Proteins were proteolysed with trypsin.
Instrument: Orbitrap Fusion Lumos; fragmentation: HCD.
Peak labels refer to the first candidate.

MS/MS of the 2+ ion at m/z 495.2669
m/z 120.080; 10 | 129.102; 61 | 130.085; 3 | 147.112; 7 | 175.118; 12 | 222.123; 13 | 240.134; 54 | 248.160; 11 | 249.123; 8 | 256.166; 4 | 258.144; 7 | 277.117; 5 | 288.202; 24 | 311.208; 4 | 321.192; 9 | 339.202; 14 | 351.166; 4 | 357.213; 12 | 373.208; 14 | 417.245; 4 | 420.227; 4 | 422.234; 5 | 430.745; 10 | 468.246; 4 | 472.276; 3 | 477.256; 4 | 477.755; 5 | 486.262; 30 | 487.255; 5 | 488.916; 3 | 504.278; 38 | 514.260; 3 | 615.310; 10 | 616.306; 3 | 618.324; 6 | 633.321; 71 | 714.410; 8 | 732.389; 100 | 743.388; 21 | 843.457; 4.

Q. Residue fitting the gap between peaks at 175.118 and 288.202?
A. The observed gap, 113.084, agrees with the residue mass of leucine or isoleucine (L/I), 113.084.

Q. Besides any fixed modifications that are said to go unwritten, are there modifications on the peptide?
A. None to report.

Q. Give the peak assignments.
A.
* 175.118 = y1
* 288.202 = y2
* 417.245 = y3
* 504.278 = y4
* 633.321 = y5
* 732.389 = y6
* 430.745 = y7^2
* 258.144 = b2
* 357.213 = b3
* 487.255 = y4-17
* 615.310 = y5-18
* 843.457 = y7-17
* 422.234 = y7-17^2
* 240.134 = b2-18
* 339.202 = b3-18
* 468.246 = b4-18

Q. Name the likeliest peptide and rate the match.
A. {"EKVESELR": 0.99}